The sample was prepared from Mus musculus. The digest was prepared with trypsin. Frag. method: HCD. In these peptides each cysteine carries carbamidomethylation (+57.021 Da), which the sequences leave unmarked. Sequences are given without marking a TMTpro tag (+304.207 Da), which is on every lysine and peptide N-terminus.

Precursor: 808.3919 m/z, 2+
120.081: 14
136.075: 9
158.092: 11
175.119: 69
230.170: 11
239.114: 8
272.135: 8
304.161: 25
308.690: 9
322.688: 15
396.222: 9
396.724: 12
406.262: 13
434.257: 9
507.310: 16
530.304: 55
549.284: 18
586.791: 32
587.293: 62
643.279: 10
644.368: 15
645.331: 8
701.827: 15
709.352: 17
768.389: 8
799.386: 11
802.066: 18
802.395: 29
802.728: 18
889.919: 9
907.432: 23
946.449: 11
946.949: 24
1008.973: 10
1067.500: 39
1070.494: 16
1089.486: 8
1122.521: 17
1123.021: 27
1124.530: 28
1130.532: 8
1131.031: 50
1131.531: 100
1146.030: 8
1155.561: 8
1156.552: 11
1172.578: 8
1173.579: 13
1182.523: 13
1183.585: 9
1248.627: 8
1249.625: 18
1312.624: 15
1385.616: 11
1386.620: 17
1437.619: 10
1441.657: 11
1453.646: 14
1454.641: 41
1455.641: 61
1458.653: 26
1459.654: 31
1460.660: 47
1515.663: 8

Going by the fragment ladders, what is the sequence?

For precursor m/z 808.3919 and charge 2+: neutral mass 1614.769 Da.

Starting from water plus a proton (19.018), the y series reads from the C-terminus:
y1 175.119: +156.101 = R
y2 304.161: +129.042 = E
y(n) 709.352: +405.191 = unidentified residues
y(n) 1067.500: +358.148 = unidentified residues
y(n) 1182.523: +115.023 = D
How far from the last y ion to MH+? 433.25 = E with the terminal +304.21

b-ion series, N-terminus onward, starting at 1.007 (a proton):
b1 434.257: +433.250 = E with the terminal +304.21
b2 549.284: +115.027 = D
b(n) 907.432: +358.148 = unidentified residues
b(n) 1070.494: +163.062 = Y
b(n) 1183.585: +113.091 = L/I
b(n) 1312.624: +129.039 = E
b(n) 1441.657: +129.033 = E
Beyond the last b ion, up to the whole peptide (MH+, less water): 156.11 = R

So far the sequence reads ED<gap 358.148>YLEER, with masses in place of the unread parts. Each L may be isoleucine.

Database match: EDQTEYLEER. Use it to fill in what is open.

358.148 = QTE (calculated 358.149)
Its calculated mass is 1614.770 Da, and the precursor gives 1614.769.

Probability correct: 99%
Peak assignments:
- y1, 175.12
- y8, 1067.50
- y2, 304.16
- b5, 907.43
- b2, 549.28
- y5, 709.35
- b6, 1070.49
- b8, 1312.62
- y9, 1182.52
- a1, 406.26
- b9, 1441.66
- y1-NH3, 158.09
- prec-H2O^2, 799.39
- b7, 1183.59
- imm Y, 136.08
- b1, 434.26